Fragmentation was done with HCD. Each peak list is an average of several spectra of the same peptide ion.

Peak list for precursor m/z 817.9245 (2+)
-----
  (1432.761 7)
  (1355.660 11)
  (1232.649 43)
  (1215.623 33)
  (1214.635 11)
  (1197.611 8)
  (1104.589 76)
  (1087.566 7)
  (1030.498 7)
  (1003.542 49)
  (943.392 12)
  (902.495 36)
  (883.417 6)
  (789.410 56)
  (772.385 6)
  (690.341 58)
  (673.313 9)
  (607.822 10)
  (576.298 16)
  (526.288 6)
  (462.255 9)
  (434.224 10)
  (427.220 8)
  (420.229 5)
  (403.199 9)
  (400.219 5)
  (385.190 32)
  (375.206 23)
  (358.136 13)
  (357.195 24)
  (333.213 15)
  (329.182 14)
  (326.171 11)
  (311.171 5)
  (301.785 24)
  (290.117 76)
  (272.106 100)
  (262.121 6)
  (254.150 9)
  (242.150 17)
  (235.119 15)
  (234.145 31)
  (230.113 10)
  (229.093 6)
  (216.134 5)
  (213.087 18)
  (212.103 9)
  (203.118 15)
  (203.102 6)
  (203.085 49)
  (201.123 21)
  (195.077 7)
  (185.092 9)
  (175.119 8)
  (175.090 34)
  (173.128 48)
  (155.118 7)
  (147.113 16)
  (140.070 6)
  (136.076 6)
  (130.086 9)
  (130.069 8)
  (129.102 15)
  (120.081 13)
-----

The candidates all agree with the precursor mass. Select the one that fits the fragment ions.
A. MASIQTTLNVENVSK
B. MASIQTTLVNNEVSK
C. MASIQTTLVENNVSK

B - MASIQTTLVNNEVSK. Compare the matched b and y ions: 13 for A, 15 for B and 13 for C.

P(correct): 99%
Fragment assignments:
y1 +K: 147.11
y2 +S: 234.15
y3 +V: 333.21
y4 +E: 462.26
y5 +N: 576.30
y6 +N: 690.34
y7 +V: 789.41
y8 +L: 902.50
y9 +T: 1003.54
y10 +T: 1104.59
y11 +Q: 1232.65
y13 +SI: 1432.76
b2 +MA: 203.09
b3 +S: 290.12
b4 +I: 403.20
y1-H2O: 129.10
y1-NH3: 130.09
y2-H2O: 216.13
y6-NH3: 673.31
y7-NH3: 772.39
y10-NH3: 1087.57
y11-H2O: 1214.64
y11-NH3: 1215.62
y11-H2O^2: 607.82
b3-H2O: 272.11
b4-H2O: 385.19
a2: 175.09
a3: 262.12
a4: 375.21
int(SI-CO): 173.13
int(TT-H2O): 185.09
int(SI): 201.12
int(TT): 203.10
int(QT-H2O): 212.10
int(NN): 229.09
int(QT): 230.11
int(IQ): 242.15
int(SIQ-H2O): 311.17
int(SIQ): 329.18
int(NNE): 358.14
int(ASIQ): 400.22